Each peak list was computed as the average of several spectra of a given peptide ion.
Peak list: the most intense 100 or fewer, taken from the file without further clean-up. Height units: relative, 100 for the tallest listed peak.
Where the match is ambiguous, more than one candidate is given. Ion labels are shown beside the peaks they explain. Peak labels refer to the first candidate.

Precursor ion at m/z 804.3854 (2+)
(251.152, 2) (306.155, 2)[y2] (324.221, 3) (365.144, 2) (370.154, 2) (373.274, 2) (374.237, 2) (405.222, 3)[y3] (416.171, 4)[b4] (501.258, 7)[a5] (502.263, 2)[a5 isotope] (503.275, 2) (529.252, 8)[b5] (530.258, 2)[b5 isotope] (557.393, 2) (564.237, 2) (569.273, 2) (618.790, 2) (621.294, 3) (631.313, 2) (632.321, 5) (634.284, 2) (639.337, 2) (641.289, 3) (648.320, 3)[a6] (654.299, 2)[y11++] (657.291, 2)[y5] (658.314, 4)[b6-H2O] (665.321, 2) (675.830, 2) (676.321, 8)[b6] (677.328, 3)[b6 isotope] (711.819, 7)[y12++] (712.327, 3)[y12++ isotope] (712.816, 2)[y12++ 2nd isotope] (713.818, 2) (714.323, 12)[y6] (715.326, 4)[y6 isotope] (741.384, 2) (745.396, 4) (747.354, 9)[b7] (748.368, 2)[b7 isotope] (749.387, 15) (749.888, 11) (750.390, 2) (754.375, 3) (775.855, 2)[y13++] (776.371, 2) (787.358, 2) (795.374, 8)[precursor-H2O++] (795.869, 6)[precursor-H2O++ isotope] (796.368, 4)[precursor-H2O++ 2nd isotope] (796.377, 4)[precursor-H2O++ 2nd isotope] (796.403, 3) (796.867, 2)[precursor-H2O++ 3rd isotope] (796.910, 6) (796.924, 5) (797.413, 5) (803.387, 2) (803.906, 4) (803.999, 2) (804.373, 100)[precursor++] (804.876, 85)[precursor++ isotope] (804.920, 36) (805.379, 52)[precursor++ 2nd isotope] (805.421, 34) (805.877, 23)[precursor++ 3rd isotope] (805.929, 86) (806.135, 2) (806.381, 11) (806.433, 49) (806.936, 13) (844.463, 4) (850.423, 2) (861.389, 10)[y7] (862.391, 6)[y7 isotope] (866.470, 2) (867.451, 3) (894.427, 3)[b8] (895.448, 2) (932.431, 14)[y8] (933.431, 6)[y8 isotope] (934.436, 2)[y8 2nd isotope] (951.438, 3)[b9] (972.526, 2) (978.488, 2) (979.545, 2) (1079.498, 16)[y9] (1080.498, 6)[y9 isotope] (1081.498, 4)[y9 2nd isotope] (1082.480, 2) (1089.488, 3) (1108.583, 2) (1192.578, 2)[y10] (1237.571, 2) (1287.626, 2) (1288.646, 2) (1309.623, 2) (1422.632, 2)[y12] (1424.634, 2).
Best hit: GKDDIFAFGHDVMR, 99%
Mods: none; Calculated monoisotopic mass: 1606.7562 Da; Backbone bonds with an ion: 11 of 13; Order not fixed by the main ion series: H10-D11, M13-R14

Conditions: Material from Zea mays was analysed. Fragmentation type: CID.